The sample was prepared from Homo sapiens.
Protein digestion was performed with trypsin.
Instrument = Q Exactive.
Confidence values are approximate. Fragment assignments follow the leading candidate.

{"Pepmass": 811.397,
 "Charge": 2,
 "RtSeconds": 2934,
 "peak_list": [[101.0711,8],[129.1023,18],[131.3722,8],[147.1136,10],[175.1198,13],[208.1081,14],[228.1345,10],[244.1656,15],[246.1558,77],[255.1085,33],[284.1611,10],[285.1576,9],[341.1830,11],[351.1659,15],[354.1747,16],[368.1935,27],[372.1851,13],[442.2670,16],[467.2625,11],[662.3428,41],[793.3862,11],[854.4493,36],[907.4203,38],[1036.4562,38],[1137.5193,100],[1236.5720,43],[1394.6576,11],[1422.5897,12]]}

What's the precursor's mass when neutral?
It comes to 1620.779 Da, via (m/z − 1.00728) × 2.

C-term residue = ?
Arginine, R.

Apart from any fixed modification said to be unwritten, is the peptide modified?
No.

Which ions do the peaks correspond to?
y1 +R 175.12, y2 +A 246.16, y6 662.34, y7 +M 793.39, y8 +N 907.42, y9 +E 1036.46, y10 +T 1137.52, y11 +V 1236.57, y13 +GT 1394.66, b2 +IN 228.13, b3 +G 285.16, b4-H2O 368.19, b5-H2O 467.26, internal-NGTV 372.19

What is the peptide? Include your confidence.
  INGTVTENMSLTDAR: very strong, 99%